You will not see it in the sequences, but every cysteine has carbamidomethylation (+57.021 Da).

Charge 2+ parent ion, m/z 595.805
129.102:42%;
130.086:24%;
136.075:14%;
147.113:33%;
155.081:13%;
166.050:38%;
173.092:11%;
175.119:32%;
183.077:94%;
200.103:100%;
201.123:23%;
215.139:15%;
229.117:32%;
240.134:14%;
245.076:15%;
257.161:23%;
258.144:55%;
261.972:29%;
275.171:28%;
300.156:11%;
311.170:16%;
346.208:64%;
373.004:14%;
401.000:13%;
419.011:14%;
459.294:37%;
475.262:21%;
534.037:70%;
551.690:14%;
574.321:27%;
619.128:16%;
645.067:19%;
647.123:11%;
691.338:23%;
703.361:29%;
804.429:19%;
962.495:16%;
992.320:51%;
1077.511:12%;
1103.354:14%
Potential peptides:
- IDSALTDSVNR: 98%
Mods: none | Formula: C48H83N15O20 | Share of listed intensity explained: 16% | Backbone bonds with an ion: 6 of 10 | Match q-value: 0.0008 | Observed mass: 1189.595 Da | Stretches of unproven order: S3-A4, T6-D7, S8-N10
Fragment annotation: {"175.119": "y1", "201.123": "a2", "229.117": "b2", "475.262": "y4", "691.338": "y6", "804.429": "y7", "962.495": "y9", "1077.511": "y10"}

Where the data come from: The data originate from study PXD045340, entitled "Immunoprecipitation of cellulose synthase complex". The sample was taken from Arabidopsis thaliana. Conditions of this sample: material: seedlings; genotype: expressing LTi6b-GFP; treatment: control bait LTi6b-GFP; time: 10 days old; extract: GFP-Trap immunoprecipitation, on-bead trypsin digest. Peptides were produced with trypsin as the protease. Measured on Q Exactive (HCD).